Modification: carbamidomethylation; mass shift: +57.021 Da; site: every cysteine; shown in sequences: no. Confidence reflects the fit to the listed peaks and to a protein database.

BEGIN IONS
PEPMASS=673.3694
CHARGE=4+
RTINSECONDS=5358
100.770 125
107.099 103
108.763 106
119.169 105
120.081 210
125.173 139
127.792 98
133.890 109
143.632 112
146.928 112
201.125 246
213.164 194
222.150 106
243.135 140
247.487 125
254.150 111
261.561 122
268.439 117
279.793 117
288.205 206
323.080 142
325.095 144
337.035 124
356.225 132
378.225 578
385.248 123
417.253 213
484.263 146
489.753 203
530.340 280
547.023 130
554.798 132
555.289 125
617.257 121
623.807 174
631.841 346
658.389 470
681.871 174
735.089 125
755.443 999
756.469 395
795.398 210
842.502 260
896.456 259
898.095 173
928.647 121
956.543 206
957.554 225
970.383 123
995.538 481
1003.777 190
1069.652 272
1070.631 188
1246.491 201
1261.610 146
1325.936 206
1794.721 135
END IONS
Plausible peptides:
- KLDSM(+15.99)GFTVLATVLELNSPGAIELR [0.60]
Observed mass: 2689.448 Da
Ion assignments: immonium F (120.08) | y2 (288.21) | y7++ (378.23) | TVLA internal (385.25) | y3 (417.25) | y4 (530.34) | b10++ (554.80) | b12-H2O++ (631.84) | y6 (658.39) | y7 (755.44)

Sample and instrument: Material from Homo sapiens was analysed. Digestion protease: trypsin. Fragmented by HCD.